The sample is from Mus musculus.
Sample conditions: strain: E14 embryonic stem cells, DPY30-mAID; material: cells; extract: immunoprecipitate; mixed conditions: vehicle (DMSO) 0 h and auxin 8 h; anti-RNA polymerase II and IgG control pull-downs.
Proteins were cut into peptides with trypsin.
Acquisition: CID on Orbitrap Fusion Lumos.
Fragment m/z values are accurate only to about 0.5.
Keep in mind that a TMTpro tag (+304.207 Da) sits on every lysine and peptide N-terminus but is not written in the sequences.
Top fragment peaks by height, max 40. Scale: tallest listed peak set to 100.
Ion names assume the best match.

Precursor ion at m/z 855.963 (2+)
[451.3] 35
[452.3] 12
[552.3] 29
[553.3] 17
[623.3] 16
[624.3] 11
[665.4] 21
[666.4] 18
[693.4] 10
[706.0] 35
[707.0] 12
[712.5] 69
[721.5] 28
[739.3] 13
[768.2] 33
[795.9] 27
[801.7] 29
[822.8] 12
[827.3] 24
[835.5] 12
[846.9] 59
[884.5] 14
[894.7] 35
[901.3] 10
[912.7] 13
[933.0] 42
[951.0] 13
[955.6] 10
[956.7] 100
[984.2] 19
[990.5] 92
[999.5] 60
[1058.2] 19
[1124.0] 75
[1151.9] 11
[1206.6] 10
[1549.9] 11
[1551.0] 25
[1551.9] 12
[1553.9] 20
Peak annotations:
451.3: y1 +K
712.5: y3 +NF
827.3: y4 +N(deam)
990.5: y5 +Y
1206.6: y7 +SE
721.5: b4
884.5: b5 +Y
999.5: b6 +N(deam)
693.4: a4
846.9: prec-H2O 2+
452.3: y1 isotope
First choice: SLSEYN(deam)NFK
Certainty: confident, 99%
Formula: C65[13C]14H121N13[15N]4O24
Intensity explained: 37%
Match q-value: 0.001
Protein match: DNA-directed RNA polymerase II subunit RPB1 (Polr2a, P08775)
Residues whose order the peaks leave open: S1-L2, S3-E4, N7-F8